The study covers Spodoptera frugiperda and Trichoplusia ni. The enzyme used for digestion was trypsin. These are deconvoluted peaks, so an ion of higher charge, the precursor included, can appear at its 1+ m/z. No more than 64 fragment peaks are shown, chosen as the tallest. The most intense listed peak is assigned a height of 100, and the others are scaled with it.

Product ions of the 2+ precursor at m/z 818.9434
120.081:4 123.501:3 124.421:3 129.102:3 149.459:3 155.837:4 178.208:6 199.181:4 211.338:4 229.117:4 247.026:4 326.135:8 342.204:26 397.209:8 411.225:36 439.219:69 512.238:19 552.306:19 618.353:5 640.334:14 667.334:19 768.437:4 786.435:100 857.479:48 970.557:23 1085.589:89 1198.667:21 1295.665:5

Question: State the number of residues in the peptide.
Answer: 15 residues long.

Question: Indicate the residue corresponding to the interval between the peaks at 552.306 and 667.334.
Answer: The two peaks differ by 115.028; this matches aspartate (D), residue mass 115.027.

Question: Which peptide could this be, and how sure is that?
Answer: [-17.0265]-QDVLLDLAPALDDKK (confident, 99%)

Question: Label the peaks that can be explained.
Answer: 129.102 is y(1)-H2O, 229.117 is internal-LD, 326.135 is b(3), 342.204 is internal-LLD, 397.209 is internal-DLAP, 411.225 is a(4), 439.219 is b(4), 512.238 is internal-PALDD, 552.306 is b(5), 618.353 is y(5), 640.334 is internal-PALDDK, 667.334 is b(6), 768.437 is y(7)-H2O, 786.435 is y(7), 857.479 is y(8), 970.557 is y(9), 1085.589 is y(10), 1198.667 is y(11)

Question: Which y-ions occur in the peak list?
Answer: y5, y7, y8, y9, y10 and y11.

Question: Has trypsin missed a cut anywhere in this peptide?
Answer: The enzyme failed to cut after K14, giving a count of 1.

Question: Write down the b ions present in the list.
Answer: b3, b4, b5 and b6.